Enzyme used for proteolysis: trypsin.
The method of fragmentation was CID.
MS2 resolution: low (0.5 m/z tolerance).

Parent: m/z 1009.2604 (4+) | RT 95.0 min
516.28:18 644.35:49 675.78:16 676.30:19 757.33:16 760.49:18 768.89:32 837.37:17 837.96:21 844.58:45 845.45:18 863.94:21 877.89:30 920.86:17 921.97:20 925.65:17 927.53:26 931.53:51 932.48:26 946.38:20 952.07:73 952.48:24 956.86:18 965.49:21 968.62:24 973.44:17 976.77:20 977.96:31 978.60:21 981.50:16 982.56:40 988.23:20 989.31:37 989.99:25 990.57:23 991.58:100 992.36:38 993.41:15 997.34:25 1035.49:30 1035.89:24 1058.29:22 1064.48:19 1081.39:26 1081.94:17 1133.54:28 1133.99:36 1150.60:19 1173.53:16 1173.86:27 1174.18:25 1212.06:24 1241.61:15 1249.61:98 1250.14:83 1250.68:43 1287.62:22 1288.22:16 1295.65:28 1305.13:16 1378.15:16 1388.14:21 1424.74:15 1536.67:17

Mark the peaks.
644.35: y5, 844.58: y7, 931.53: y8, 1173.53: y10, 965.49: y18^2+, 676.30: y19^3+, 1378.15: y25^2+, 1150.60: b8, 1536.67: b11, 768.89: b11^2+, 1288.22: b20^2+, 1388.14: b23^2+, 1035.49: b26^3+, 1064.48: b27^3+, 516.28: y4 or b5, 1249.61: y23^2+ or b32^3+, 1287.62: y32^3+ or b33^3+, 845.45: y7 isotope, 932.48: y8 isotope

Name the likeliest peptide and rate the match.
SSLVESDK[TMTpro]EEQPDFLPRPTDGAASELSSIQNLNR (prob. 0.99)